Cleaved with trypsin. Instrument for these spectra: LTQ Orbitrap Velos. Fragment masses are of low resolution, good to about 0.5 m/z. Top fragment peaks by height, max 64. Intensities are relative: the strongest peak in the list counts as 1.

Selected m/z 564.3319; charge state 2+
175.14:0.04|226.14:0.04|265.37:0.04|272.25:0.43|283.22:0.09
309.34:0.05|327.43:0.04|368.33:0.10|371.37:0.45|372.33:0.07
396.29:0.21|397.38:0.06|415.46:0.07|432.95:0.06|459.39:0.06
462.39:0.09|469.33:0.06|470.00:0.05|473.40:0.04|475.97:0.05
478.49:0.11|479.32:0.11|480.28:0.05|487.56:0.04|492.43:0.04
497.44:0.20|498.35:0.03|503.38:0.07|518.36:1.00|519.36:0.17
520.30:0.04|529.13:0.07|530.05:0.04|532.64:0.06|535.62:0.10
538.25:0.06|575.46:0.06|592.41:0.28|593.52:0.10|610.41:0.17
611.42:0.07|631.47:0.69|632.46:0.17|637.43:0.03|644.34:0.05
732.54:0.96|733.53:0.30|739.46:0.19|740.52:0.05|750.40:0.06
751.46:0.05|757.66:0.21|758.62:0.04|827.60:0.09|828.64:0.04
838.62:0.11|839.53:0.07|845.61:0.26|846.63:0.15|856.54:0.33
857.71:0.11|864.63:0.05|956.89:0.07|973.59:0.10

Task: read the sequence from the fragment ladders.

Precursor (2+) at m/z 564.3319: neutral mass 1126.649 Da.

y ions read from the C-terminal end; the starting point is water plus a proton (19.018):
y1 175.14: +156.12 = R
y2 272.25: +97.11 = P
y3 371.37: +99.12 = V
y4 518.36: +146.99 = F
y5 631.47: +113.11 = L/I
y6 732.54: +101.07 = T
y7 845.61: +113.07 = L/I
y8 973.59: +127.98 = K/Q
From: last y ion; to: whole peptide (MH+); difference: 154.07 = possibly G + P (order not shown)

In the b series, reading runs from the N-terminus and begins at a proton (1.007):
b? 283.22: +282.21 = a gap of unknown composition
b? 396.29: +113.07 = L/I
b? 497.44: +101.15 = T
b? 610.41: +112.97 = L/I
b? 856.54: +246.13 = possibly D + M, or F + V, or M(+15.99) + V (order not shown)
From the last b ion up to MH+ less water: 253.11 = possibly P + R (order not shown)

Reading, N- to C-terminus: [154.07](K/Q)LTLFVPR (unresolved stretches are given as masses). Mass does not tell L from I, so L stands for either.

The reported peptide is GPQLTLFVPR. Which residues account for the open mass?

154.07 Da is GP, whose residues add up to 154.074.
The whole peptide comes to 1126.650 Da, against 1126.649 measured.

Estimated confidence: 99%
Peak labels:
518.36	y4
732.54	y6
631.47	y5
371.37	y3
272.25	y2
856.54	b8
733.53	y6 iso1
592.41	b6-H2O
845.61	y7
396.29	b4
497.44	b5
739.46	b7-H2O
610.41	b6
519.36	y4 iso1
632.46	y5 iso1
846.63	y7 iso1
857.71	b8 iso1
478.49	y8-H2O^2+
838.62	b8-H2O
368.33	a4
593.52	b6-H2O iso1
973.59	y8
827.60	y7-H2O
283.22	b3
372.33	y3 iso1
611.42	b6 iso1
469.33	a5
397.38	b4 iso1
175.14	y1
487.56	y8^2+
498.35	b5 iso1